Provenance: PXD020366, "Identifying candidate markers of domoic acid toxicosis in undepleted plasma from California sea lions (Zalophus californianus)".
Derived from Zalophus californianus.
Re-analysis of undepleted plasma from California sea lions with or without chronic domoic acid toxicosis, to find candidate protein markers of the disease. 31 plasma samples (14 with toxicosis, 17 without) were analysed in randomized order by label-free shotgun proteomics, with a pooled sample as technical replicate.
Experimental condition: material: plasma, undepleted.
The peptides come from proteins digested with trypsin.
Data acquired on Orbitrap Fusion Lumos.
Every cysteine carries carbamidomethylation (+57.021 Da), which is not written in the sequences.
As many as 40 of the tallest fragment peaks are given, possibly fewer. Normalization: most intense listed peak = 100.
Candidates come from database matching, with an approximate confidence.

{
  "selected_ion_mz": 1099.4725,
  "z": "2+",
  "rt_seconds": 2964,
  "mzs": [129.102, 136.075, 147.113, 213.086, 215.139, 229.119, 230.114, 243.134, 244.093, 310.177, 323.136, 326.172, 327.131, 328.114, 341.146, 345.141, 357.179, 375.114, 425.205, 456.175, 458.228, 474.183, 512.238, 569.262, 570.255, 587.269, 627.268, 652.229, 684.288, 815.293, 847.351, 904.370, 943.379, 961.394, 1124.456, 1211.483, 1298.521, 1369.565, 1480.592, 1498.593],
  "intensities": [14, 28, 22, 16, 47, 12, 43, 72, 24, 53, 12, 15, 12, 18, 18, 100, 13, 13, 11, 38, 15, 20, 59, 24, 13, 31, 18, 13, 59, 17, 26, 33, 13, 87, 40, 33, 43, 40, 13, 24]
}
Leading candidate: IETQDIEASSYGGYGDSDYK
Match confidence: secure
Also possible: -
Mods: none | Formula: C94H136N22O39 | Mass error: -1.4 ppm | Backbone bonds with an ion: 16 of 19 | Protein's organism: Zalophus californianus | Stretches of unproven order: I1-E2, T3-D5
Ion assignments: 345.14 is int TQD | 961.39 is y9 | 243.13 is b2 | 684.29 is y6 | 512.24 is y4 | 310.18 is y2 | 215.14 is a2 | 230.11 is int TQ | 1298.52 is y12 | 1124.46 is y10 | 1369.57 is y13 | 1211.48 is y11 | 904.37 is y8 | 587.27 is b5 | 136.08 is imm Y | 847.35 is y7 | 1498.59 is y14 | 244.09 is int QD | 569.26 is b5-H2O | 147.11 is y1 | 474.18 is int ETQD | 627.27 is y5 | 458.23 is int TQDI | 326.17 is b3-H2O | 129.10 is y1-H2O | 357.18 is int QDI | 943.38 is y9-H2O | 375.11 is int GDSD | 1480.59 is y14-H2O | 229.12 is int DI | 327.13 is int TQD-H2O | 425.21 is y3